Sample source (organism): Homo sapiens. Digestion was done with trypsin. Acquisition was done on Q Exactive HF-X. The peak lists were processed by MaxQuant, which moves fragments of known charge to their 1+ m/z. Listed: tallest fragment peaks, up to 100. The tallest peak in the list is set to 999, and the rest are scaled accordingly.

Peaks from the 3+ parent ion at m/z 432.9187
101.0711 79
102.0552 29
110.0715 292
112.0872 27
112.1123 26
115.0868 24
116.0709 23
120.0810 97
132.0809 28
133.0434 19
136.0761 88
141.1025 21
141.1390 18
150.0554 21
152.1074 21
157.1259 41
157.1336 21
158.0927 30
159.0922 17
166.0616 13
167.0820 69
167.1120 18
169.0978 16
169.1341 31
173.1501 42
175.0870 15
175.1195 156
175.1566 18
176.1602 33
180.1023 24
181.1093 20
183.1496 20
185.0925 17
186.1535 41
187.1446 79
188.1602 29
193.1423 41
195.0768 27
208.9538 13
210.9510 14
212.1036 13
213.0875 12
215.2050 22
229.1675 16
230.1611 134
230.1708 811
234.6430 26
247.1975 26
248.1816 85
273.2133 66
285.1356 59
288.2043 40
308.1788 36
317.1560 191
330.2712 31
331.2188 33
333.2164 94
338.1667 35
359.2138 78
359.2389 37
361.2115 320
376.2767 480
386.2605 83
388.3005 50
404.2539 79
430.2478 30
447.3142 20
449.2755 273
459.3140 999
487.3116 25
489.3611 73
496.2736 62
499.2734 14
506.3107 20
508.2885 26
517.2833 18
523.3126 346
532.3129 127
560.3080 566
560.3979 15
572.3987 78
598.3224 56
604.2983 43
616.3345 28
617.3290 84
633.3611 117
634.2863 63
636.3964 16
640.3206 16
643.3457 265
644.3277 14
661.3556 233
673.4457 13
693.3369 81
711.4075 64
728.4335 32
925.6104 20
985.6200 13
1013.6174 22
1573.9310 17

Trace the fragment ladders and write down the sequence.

Precursor m/z 432.9187 at 3+ works out to 1295.734 Da neutral mass.

y series read C-terminus first; origin at water plus a proton (19.018):
y1 376.2767: +357.2589 = K(+229.16)
y2 523.3126: +147.0359 = M(+15.99)
y3 636.3964: +113.0838 = L/I
Last y ion to whole peptide (MH+): 660.35 = an unread stretch

In the b series, reading runs from the N-terminus and begins at a proton (1.007):
b1 361.2115: +360.2042 = M with the terminal +229.16
b3 560.3080: +199.0965 = a gap that fits A + Q (order open)
b4 661.3556: +101.0476 = T
From: last b ion; to: whole peptide (MH+ - H2O); difference: 617.38 = an unread stretch

From these steps alone: [TMT6plex]-M[gap 199.0965]TLM[Oxidation]K[TMT6plex]. Any L could be I.

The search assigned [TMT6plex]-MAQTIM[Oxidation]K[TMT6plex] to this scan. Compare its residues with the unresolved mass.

AQ weighs 199.096, for the gap of 199.0965.
Total: 1295.735 Da calculated, 1295.734 Da from the precursor.

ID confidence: 98%
Fragment annotation: 376.2767 (y1 +K[TMT6plex]), 523.3126 (y2 +M[Oxidation]), 636.3964 (y3 +I), 361.2115 (b1 +[TMT6plex]-M), 560.3080 (b3 +AQ), 661.3556 (b4 +T), 459.3140 (y2-64), 572.3987 (y3-64), 673.4457 (y4-64), 643.3457 (b4-18), 644.3277 (b4-17), 333.2164 (a1), 404.2539 (a2), 532.3129 (a3), 633.3611 (a4), 101.0711 (imm(Q)), 230.1708 (cleaved tag)